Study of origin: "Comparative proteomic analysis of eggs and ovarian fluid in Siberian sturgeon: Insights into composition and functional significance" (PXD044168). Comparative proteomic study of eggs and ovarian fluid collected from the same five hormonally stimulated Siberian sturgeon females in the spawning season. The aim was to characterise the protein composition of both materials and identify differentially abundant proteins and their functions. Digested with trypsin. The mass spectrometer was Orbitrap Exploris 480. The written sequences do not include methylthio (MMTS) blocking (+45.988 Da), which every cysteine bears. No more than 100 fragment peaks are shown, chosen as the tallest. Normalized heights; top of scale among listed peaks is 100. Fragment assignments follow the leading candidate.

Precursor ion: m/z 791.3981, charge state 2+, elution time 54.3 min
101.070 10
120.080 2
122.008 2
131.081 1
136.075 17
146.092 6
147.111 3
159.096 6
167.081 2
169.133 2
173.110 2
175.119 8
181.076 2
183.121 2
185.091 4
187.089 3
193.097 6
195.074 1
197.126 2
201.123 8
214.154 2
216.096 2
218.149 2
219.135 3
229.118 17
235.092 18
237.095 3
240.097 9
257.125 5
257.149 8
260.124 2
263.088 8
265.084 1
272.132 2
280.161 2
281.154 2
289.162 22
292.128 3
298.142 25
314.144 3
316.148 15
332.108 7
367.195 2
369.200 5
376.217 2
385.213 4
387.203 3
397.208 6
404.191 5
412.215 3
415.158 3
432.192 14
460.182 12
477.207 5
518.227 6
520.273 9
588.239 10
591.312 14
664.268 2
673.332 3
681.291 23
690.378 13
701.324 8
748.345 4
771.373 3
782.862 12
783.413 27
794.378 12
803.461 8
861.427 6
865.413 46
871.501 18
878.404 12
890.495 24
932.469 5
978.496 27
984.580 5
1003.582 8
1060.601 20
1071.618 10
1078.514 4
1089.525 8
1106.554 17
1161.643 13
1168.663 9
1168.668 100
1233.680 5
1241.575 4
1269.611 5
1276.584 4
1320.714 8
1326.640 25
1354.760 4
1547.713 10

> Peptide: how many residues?
Number of residues: 17.

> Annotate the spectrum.
a1 122.008; y1 147.111; y2-NH3 201.123; y2 218.149; a2 235.092; b2 263.088; b3-H2O 332.108; y4 376.217; y6 520.273; y7 591.312; y8 690.378; y9 803.461; y10 890.495; y11 1003.582; y12 1060.601; y13 1161.643

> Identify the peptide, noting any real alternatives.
{"CLSATGLSLVASGGTAK": "fairly high, 90%"}
Probable co-eluting peptide: QQGYQIAIYNDNR (2+), giving y1 175.119; b2 257.125; y2 289.162; b3 314.144; y3 404.191; b4 477.207; y5 681.291; y6 794.378; y7 865.413; y8 978.496; y9 1106.554; y11 1326.640